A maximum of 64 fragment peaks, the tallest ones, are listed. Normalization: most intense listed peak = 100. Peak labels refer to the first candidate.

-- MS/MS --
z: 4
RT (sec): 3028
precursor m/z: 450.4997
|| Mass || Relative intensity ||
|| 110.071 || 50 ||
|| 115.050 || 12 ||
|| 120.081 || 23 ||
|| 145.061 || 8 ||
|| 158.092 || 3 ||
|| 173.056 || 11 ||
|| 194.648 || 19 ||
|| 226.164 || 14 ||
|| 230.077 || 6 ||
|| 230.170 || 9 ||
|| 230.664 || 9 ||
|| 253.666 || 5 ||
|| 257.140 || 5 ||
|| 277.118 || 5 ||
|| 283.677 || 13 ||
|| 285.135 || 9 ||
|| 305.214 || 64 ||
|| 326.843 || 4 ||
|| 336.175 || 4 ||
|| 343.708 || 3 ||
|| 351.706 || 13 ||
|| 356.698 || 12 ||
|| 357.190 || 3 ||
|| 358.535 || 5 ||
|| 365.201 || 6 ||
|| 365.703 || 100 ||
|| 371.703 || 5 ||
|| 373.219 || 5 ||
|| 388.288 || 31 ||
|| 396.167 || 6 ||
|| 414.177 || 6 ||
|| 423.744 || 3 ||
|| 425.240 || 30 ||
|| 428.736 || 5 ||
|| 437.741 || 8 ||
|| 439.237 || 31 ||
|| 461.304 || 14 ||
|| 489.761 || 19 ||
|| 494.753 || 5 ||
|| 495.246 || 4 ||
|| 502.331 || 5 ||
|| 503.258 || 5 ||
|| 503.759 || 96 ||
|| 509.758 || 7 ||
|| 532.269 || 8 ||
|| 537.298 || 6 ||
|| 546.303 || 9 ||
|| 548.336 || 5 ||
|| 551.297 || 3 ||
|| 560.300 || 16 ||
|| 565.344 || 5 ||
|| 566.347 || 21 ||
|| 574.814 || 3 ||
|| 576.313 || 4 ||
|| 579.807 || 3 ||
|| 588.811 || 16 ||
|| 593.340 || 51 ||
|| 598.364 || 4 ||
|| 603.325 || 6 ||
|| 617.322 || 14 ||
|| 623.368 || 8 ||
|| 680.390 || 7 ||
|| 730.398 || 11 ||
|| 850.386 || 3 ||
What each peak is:
226.164: y1++ +K[+304.2071]
566.347: y2 +D
283.677: y2++
623.368: y3 +G
680.390: y4 +G
593.340: b2 +C[+57.0215]K[+304.2071]
730.398: b3 +H
365.703: b3++
439.237: b4++ +F
503.759: b5++ +E
336.175: b5+++
560.300: b6++ +L
588.811: b7++ +G
617.322: b8++ +G
548.336: y2-H2O
576.313: b2-NH3
356.698: b3-H2O++
357.190: b3-NH3++
494.753: b5-H2O++
495.246: b5-NH3++
551.297: b6-H2O++
579.807: b7-H2O++
565.344: a2
115.050: internal GG
145.061: internal GD-CO
173.056: internal GD
230.077: internal GGD
257.140: internal HF-CO
277.118: internal FE
285.135: internal HF
396.167: internal HFE-H2O
414.177: internal HFE
110.071: H immonium
120.081: F immonium
305.214: whole tag
Ranked matches: {"C[+57.0215]K[+304.2071]HFELGGDK[+304.2071]": "99%"}
Modified residues: carbamidomethylation on C1, a TMTpro tag on K2 and a TMTpro tag on K10
Formula: C67[13C]14H129N17[15N]4O22S
Error: +0.2 ppm
Share of listed intensity explained: 72%
Bond coverage: 8 of 9
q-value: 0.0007
Measured neutral mass: 1797.970 Da
Stretches of unproven order: C1-K2

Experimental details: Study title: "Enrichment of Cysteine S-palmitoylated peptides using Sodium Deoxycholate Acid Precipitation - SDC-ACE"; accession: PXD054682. Organisms in this study: Acyrthosiphon pisum and Mus musculus. The sample: material: tissue membrane protein fraction (pooled TMT mix of six tissues); tmt channels: kidney, heart, brain, liver, brown adipose tissue, white adipose tissue (2 replicates each), tissue mixture; extract: SDC-ACE enriched de-palmitoylated peptides; method: TMTpro labelling, high pH RP fractionation, Orbitrap Exploris 480, HCD; fraction: high pH fraction 04. Digestion protease: trypsin. Fragmentation | HCD.